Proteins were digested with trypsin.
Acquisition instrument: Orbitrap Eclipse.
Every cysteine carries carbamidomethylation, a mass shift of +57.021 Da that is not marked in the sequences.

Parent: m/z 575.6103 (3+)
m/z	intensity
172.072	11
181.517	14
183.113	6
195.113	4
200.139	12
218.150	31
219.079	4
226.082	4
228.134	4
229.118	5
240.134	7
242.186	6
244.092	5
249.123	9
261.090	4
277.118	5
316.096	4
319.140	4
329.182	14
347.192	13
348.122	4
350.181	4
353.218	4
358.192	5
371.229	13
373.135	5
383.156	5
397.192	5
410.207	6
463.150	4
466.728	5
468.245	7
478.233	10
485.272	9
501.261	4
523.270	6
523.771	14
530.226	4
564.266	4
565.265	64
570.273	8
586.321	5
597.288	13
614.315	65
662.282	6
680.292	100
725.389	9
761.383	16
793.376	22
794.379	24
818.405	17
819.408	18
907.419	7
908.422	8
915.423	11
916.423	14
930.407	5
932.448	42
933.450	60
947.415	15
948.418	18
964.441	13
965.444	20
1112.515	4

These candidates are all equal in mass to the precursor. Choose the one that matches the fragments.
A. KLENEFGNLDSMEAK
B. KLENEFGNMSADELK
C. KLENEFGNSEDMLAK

A

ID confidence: high
Peak identities: {"172.07": "int(GN)", "200.14": "y2-H2O", "218.15": "y2", "219.08": "int(SM)", "226.08": "int(EN-H2O)", "228.13": "int(NL)", "229.12": "int(LD)", "242.19": "b2", "244.09": "int(EN)", "249.12": "int(EF-CO)", "261.09": "int(ME)", "277.12": "int(EF)", "319.14": "int(FGN)", "329.18": "y3-H2O", "347.19": "y3", "348.12": "int(SME)", "353.22": "b3-H2O", "371.23": "b3", "373.14": "int(ENE)", "397.19": "y7^2", "463.15": "int(DSME)", "466.73": "b8^2", "468.25": "b4-NH3", "478.23": "y4", "485.27": "b4", "523.27": "b9^2", "565.27": "y5", "586.32": "a5", "597.29": "b5-NH3", "614.32": "b5", "662.28": "y6-H2O", "680.29": "y6", "761.38": "b6", "793.38": "y7", "818.41": "b7", "819.41": "b7 M+1", "907.42": "y8", "908.42": "y8 M+1", "915.42": "b8-NH3", "932.45": "b8", "947.42": "y9-NH3", "948.42": "y9-NH3 M+1", "964.44": "y9"}